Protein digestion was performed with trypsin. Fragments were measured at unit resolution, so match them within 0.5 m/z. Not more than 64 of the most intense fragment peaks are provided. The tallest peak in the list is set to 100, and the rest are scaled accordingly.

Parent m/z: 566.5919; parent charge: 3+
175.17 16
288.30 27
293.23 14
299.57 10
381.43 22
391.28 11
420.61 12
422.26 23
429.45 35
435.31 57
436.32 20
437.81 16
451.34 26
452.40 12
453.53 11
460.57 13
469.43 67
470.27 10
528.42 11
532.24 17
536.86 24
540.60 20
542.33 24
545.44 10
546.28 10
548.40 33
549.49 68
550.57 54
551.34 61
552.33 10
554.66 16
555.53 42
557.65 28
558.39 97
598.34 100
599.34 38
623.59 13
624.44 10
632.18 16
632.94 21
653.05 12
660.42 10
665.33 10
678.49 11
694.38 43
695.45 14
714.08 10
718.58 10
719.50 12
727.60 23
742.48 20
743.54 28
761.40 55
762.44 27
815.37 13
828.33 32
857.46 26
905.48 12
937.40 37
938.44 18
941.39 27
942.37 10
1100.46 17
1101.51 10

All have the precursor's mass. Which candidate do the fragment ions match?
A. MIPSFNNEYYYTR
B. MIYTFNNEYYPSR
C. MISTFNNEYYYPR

Option C. Count of matched b and y ions: 4 for A, 2 for B and 11 for C.

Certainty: near certain
Peaks accounted for:
- 175.17: y1
- 435.31: y3
- 598.34: y4
- 761.40: y5
- 381.43: y5++
- 727.60: y11++
- 694.38: b6
- 937.40: b8
- 469.43: b8++
- 1100.46: b9
- 714.08: b11++
- 436.32: y3 isotope
- 599.34: y4 isotope
- 695.45: b6 isotope
- 938.44: b8 isotope
- 1101.51: b9 isotope